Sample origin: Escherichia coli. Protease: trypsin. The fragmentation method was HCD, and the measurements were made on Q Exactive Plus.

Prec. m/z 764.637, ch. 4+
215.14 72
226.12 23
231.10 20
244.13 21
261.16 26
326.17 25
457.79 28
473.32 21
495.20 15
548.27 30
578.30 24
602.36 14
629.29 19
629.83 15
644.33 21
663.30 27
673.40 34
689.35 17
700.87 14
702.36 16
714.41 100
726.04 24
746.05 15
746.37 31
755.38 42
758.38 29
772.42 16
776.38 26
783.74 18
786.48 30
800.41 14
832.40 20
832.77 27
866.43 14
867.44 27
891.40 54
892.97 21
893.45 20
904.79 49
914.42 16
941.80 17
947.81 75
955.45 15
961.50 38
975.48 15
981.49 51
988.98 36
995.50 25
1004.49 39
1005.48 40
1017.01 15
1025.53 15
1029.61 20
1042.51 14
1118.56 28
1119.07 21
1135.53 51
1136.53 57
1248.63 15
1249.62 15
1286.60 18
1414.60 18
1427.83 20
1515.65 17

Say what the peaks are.
215.14 b2
231.10 int(TE)
244.13 int(DK)
326.17 b3-H2O
457.79 y8^2
473.32 y4
495.20 int(HNQD)
602.36 y5
673.40 y6
714.41 y13^2
746.05 y19^3
783.74 y20^3
786.48 y7
832.77 y21^3
892.97 y16^2
904.79 y23^3
947.81 y24^3
955.45 b16-H2O^2
961.50 y17^2
981.49 y25^3
1017.01 y18-NH3^2
1025.53 y18^2
1029.61 y9
1118.56 y19^2
1135.53 b19^2
1248.63 y21^2

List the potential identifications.
ITESEFLWQHNQDPMAVDKLAEGIRK
Est. probability: 99%
Likely interfering peptide: DAKDQAGIDKIMIDLDGTENK (3+, m/z 764.05): y2 261.16, y5 548.27, b6 629.29, y7 776.38, y8 891.40, b9 914.42, y9 1004.49, b10 1042.51